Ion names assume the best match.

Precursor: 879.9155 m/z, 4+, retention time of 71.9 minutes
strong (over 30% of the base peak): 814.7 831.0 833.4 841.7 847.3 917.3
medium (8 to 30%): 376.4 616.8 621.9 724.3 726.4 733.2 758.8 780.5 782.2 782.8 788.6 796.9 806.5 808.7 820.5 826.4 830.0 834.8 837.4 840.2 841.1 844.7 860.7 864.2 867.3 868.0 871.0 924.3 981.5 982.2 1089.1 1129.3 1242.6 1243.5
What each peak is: 833.4 is y13++, 917.3 is b6, 981.5 is y16-H3PO4++, 376.4 is y1, 1089.1 is y18-H3PO4++, 1242.6 is b9, 1243.5 is b9 M+1, 782.8 is y12++, 796.9 is y19+++
Leading candidate: (+229.16)-IQDSDEPDLSQNS(+79.97)ITGEHSQLLDDGHK(+229.16) - 35%; else (+229.16)-IQDSDEPDLS(+79.97)QNSITGEHSQLLDDGHK(+229.16) - 30%; else (+229.16)-IQDSDEPDLSQNSIT(+79.97)GEHSQLLDDGHK(+229.16) - 15%; else (+229.16)-IQDSDEPDLSQNSITGEHS(+79.97)QLLDDGHK(+229.16) - 5%
The doubt is over which residue is modified.
Measured neutral mass: 3515.633 Da

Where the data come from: Species: Homo sapiens. The sample: strain: HEK293T; material: cells; extract: phosphopeptide enrichment (Fe-NTA); fraction: 4. The enzyme used for digestion was trypsin. The mass spectrometer used was Orbitrap Fusion Lumos, with CID as the fragmentation method. Fragment masses are of low resolution, good to about 0.5 m/z.